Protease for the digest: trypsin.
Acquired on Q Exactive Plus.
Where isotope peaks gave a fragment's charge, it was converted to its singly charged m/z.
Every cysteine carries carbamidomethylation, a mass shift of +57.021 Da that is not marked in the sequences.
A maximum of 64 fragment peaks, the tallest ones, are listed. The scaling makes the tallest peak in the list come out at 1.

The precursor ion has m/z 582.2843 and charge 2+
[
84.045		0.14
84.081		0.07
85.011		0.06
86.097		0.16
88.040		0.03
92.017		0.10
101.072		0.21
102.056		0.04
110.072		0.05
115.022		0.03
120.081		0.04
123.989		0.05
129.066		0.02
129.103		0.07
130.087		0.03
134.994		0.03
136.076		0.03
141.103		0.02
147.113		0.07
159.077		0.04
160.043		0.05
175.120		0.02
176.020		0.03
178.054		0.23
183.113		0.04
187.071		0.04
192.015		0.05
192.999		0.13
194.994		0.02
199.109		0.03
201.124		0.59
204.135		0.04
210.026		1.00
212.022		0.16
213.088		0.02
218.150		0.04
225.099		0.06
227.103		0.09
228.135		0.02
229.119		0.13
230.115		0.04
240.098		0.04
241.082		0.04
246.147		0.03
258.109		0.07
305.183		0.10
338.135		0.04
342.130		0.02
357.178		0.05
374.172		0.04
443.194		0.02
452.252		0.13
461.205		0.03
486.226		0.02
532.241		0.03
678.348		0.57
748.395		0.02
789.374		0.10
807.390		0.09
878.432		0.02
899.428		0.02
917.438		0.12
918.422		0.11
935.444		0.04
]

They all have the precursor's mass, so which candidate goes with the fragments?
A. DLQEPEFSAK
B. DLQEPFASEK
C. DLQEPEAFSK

A

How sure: high
Fragment annotation:
147.113 y1
218.150 y2
305.183 y3
452.252 y4
678.348 y6
807.390 y7
935.444 y8
229.119 b2
357.178 b3
486.226 b4
129.103 y1-H2O
130.087 y1-NH3
789.374 y7-H2O
917.438 y8-H2O
918.422 y8-NH3
88.040 a1
201.124 a2
159.077 internal-SA
199.109 internal-EP-CO
227.103 internal-EP
230.115 internal-QE-CO
240.098 internal-QE-H2O
258.109 internal-QE
374.172 internal-PEF
461.205 internal-PEFS
532.241 internal-PEFSA
84.045 imm E-H2O
84.081 imm K-NH3
86.097 imm L/I
101.072 imm Q
102.056 imm E
120.081 imm F